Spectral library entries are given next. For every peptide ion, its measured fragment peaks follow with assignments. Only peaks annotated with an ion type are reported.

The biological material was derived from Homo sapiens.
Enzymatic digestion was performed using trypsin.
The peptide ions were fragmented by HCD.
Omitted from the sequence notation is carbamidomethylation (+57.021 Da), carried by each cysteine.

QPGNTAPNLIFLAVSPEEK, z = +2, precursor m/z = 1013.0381
120.081[38] [imm(F)]
129.103[32] [y_1-H2O]
130.087[7] [y_1-NH3]
147.113[20] [y_1]
157.133[7] [internal-LA-CO]
185.129[8] [internal-LA]
208.108[24] [b_2-H2O]
209.093[23] [b_2-NH3]
212.103[15] [internal-PN]
227.103[22] [internal-PE]
258.145[27] [y_2-H2O]
261.160[8] [internal-IF]
269.126[7] [internal-PGN]
273.120[6] [internal-GNT]
276.157[33] [y_2]
325.187[26] [internal-PNL]
356.145[16] [internal-PEE]
380.157[22] [b_4-NH3]
438.269[17] [internal-PNLI]
443.179[8] [internal-SPEE]
481.205[61] [b_5-NH3]
502.252[100] [y_4]
552.244[20] [b_6-NH3]
569.270[9] [b_6]
571.267[8] [y_5-H2O]
585.338[15] [internal-PNLIF]
589.284[85] [y_5]
688.354[24] [y_6]
759.390[34] [y_7]
872.475[19] [y_8]
876.425[10] [b_9-NH3]
988.520[7] [b_10-H2O]
1004.031[34] [parent-H2O^2+]
1019.544[47] [y_9]
1132.618[16] [y_10]
1135.585[7] [b_11-H2O]
1319.714[7] [b_13-H2O]
1418.772[7] [b_14-H2O]
1456.804[62] [y_13]
Probability correct: 0.99

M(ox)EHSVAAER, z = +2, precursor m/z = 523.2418
102.055[3] [imm(E)]
110.071[55] [imm(H)]
175.119[28] [y_1]
213.087[3] [b_2-CH4SO]
225.098[3] [internal-HS]
240.133[4] [internal-SVA-H2O]
249.091[10] [a_2]
258.143[3] [internal-SVA]
259.074[3] [b_2-H2O]
267.110[4] [internal-EH]
277.091[3] [b_2]
304.157[3] [y_2]
350.143[12] [b_3-CH4SO]
375.195[4] [y_3]
376.195[23] [y_7-H2O^2+]
385.201[81] [y_7^2+]
396.133[4] [b_3-H2O]
414.143[13] [b_3]
441.216[3] [y_8-NH3^2+]
446.236[26] [y_4]
449.724[6] [y_8^2+]
491.241[63] [parent-CH4SO^2+]
501.173[5] [b_4]
514.234[19] [parent-H2O^2+]
545.300[27] [y_5]
582.237[3] [b_5-H2O]
614.320[4] [y_6-H2O]
632.335[100] [y_6]
752.364[3] [y_7-NH3]
769.395[49] [y_7]
871.366[4] [b_8]
898.428[3] [y_8]
Probability correct: 0.99

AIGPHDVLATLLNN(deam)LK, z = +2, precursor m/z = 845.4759
129.102[73] [y_1-H2O]
130.086[39] [y_1-NH3]
147.113[66] [y_1]
157.133[24] [a_2]
185.165[36] [internal-VL-CO]
213.160[25] [internal-VL]
235.118[26] [internal-PH]
242.149[26] [b_3]
260.196[100] [y_2]
343.160[31] [internal-LNN(deam)]
375.222[33] [y_3]
407.167[46] [internal-GPHD]
479.264[47] [b_10-H2O^2+]
489.268[46] [y_4]
535.804[24] [b_11-H2O^2+]
591.284[50] [b_6]
602.348[32] [y_5]
662.357[25] [a_7]
676.377[31] [y_12^2+]
690.356[64] [b_7]
716.385[28] [y_13-NH3^2+]
753.415[55] [y_14^2+]
803.445[44] [b_8]
816.476[30] [y_7]
874.474[46] [b_9]
887.517[57] [y_8]
957.519[52] [b_10-H2O]
975.527[61] [b_10]
1000.609[66] [y_9]
1070.593[32] [b_11-H2O]
1088.591[30] [b_11]
1099.661[31] [y_10]
1214.703[66] [y_11]
1430.758[26] [b_14]
Probability correct: 0.99

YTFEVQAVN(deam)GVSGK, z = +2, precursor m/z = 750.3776
101.071[11] [imm(Q)]
102.055[9] [imm(E)]
120.081[100] [imm(F)]
129.102[70] [y_1-H2O]
130.086[8] [y_1-NH3]
136.076[81] [imm(Y)]
147.113[26] [y_1]
201.123[18] [internal-EV-CO]
204.134[27] [y_2]
221.128[15] [internal-TF-CO]
229.118[13] [internal-EV]
237.123[36] [a_2]
247.107[32] [b_2-H2O]
249.123[39] [internal-TF]
265.118[35] [b_2]
277.118[48] [internal-FE]
291.165[35] [y_3]
378.167[11] [internal-TFE]
394.174[36] [b_3-H2O]
447.256[28] [y_5]
541.226[32] [b_4]
562.282[90] [y_6]
644.323[13] [y_7-NH3]
661.346[16] [y_7]
732.391[51] [y_8]
842.437[10] [y_9-H2O]
843.421[35] [y_9-NH3]
860.437[42] [y_9]
959.511[32] [y_10]
1088.571[11] [y_11]
1235.632[15] [y_12]
Probability correct: 0.99